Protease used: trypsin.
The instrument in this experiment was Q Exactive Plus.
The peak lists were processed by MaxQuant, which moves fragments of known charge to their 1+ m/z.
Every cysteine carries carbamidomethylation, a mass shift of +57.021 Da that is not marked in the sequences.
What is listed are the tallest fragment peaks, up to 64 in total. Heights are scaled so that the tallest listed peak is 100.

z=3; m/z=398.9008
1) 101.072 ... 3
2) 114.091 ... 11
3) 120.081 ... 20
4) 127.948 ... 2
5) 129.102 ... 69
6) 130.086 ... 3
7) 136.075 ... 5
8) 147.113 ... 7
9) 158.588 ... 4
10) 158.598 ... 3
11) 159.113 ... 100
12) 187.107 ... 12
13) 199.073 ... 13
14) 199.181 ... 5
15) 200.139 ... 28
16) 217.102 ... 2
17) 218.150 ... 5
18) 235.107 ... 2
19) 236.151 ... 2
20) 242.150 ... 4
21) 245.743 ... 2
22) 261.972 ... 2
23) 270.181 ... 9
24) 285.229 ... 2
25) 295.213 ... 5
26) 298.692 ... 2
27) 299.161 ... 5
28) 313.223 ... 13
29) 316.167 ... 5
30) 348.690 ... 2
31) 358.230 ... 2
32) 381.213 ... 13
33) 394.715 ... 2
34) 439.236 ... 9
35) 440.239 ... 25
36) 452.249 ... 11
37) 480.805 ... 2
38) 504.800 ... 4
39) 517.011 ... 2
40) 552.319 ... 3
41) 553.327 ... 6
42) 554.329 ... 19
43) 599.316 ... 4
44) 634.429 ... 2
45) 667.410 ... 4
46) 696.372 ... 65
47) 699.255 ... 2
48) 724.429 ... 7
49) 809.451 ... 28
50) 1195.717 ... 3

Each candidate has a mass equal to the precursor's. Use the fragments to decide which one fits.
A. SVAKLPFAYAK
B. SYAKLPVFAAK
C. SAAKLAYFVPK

The answer is A. A count of matched b and y ions gives 12 for A, 3 for B and 3 for C.

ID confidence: 99%
Annotation: imm F 120.081 | y1-H2O 129.102 | y1-NH3 130.086 | imm Y 136.075 | y1 147.113 | a2 159.113 | b2 187.107 | y2-H2O 200.139 | y2 218.150 | internal AY 235.107 | b6^2 298.692 | internal AKL 313.223 | internal PFA 316.167 | y6^2 348.690 | y3 381.213 | y4 452.249 | y9^2 504.800 | y10^2 554.329 | y5 599.316 | y6 696.372 | y7 809.451